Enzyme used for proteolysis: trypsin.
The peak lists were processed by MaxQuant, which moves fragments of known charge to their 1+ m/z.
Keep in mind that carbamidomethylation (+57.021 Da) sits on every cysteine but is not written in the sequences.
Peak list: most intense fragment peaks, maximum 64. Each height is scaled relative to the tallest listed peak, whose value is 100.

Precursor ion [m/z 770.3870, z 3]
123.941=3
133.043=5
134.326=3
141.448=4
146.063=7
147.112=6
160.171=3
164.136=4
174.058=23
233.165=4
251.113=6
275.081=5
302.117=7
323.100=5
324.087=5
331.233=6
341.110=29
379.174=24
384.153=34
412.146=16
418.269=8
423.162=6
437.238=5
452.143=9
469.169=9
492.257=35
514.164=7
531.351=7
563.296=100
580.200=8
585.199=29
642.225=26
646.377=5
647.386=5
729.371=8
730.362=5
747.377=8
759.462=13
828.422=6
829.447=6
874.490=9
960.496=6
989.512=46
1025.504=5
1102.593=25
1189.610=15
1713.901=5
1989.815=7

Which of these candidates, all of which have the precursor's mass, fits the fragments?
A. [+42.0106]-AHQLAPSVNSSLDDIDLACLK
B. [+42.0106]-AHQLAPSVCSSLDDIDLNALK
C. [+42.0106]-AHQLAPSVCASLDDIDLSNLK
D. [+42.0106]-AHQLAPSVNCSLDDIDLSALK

D, that is, [+42.0106]-AHQLAPSVNCSLDDIDLSALK. Number of matched b and y ions: 7 for A, 7 for B, 6 for C and 16 for D.

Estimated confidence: firm
Explained peaks: 133.043 immonium C(cam), 147.112 y1, 251.113 b2, 275.081 int. NC, 331.233 y3, 379.174 b3, 418.269 y4, 492.257 b4, 531.351 y5, 563.296 b5, 646.377 y6, 729.371 b7-H2O, 730.362 b7-NH3, 747.377 b7, 759.462 y7, 828.422 b8-H2O, 874.490 y8, 960.496 b9, 989.512 y9, 1102.593 y10, 1189.610 y11